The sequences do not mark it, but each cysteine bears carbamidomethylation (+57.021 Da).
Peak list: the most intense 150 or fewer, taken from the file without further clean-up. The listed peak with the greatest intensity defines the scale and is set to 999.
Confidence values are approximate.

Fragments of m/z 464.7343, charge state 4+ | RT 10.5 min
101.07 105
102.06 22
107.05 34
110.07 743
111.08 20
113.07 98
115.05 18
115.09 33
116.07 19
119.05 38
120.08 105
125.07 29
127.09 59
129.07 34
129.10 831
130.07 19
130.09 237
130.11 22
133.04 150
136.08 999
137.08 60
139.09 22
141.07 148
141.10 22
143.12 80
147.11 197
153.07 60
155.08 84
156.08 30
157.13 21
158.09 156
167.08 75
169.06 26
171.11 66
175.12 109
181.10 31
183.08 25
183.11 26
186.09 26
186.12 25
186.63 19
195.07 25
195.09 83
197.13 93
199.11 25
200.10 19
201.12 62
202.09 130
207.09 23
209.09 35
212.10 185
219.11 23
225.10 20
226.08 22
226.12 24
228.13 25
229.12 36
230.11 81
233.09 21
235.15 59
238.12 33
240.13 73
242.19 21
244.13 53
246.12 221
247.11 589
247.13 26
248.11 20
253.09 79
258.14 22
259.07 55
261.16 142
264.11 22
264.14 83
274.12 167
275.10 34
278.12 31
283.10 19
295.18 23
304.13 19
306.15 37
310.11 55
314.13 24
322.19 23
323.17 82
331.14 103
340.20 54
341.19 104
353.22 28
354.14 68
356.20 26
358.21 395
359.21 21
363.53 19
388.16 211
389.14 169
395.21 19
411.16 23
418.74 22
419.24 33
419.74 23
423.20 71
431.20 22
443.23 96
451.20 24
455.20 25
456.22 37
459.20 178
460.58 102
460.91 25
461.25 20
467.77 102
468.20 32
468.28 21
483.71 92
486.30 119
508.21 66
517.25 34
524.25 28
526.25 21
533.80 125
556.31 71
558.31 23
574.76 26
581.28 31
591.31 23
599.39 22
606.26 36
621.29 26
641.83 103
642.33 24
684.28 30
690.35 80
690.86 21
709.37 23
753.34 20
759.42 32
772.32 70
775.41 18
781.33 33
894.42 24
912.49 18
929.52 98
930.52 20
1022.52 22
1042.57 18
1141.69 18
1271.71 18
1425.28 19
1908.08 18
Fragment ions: 147.11 y1, 261.16 y2, 358.21 y3, 486.30 y4, 599.39 y5, 759.42 y6, 929.52 y8, 533.80 y9^2+, 356.20 y9^3+, 591.31 y10^2+, 641.83 y11^2+, 690.35 y12^2+, 460.58 y12^3+, 129.10 y1-H2O, 130.09 y1-NH3, 244.13 y2-NH3, 340.20 y3-H2O, 341.19 y3-NH3, 235.15 y4-NH3^2+, 912.49 y8-NH3, 274.12 b2-H2O, 275.10 b2-NH3, 388.16 b3-H2O, 389.14 b3-NH3, 459.20 b4-H2O, 772.32 b7-H2O, 455.20 b8-H2O^2+, 483.71 b9-H2O^2+, 101.07 a1, 264.14 a2, 143.12 internal-GL-CO, 158.09 internal-NA-CO, 171.11 internal-GL, 181.10 internal-PT-H2O, 186.09 internal-NA, 195.09 internal-HG, 199.11 internal-PT, 212.10 internal-PN, 225.10 internal-DH-CO, 242.19 internal-IK, 253.09 internal-DH, 278.12 internal-YN, 310.11 internal-DHG, 314.13 internal-PTD, 331.14 internal-GLC, 354.14 internal-TDH, 411.16 internal-TDHG, 423.20 internal-DHGL, 451.20 internal-PTDH, 468.20 internal-HGLC, 508.21 internal-PTDHG, 110.07 immonium H, 133.04 immonium C(cam), 136.08 immonium Y, 111.08 immonium H isotope, 130.11 y1-H2O isotope, 137.08 immonium Y isotope, 359.21 y3 isotope, 460.91 y12^3+ isotope, 461.25 y12^3+ 2nd isotope, 642.33 y11^2+ isotope, 930.52 y8 isotope
Candidate: QYNAPTDHGLCIKPNK
Posterior probability: 0.99
Lower-ranked matches: none
Chemical formula: C80H126N24O25S; Calculated monoisotopic mass: 1854.9047 Da; Intensity explained: 64%; Bond coverage: 11 of 15; Source protein: Growth factor receptor-bound protein 10 (GRB10, Q13322); Position in protein: 353-368

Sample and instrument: Species sampled: Homo sapiens. Sample details: strain: HUVEC (primary human umbilical vein endothelial cells); material: endothelial cells; treatment: interleukin 1-beta; extract: nuclear protein fraction; method: label-free DDA, Q Exactive. The peptides come from proteins digested with trypsin. MS2 fragmentation method: HCD.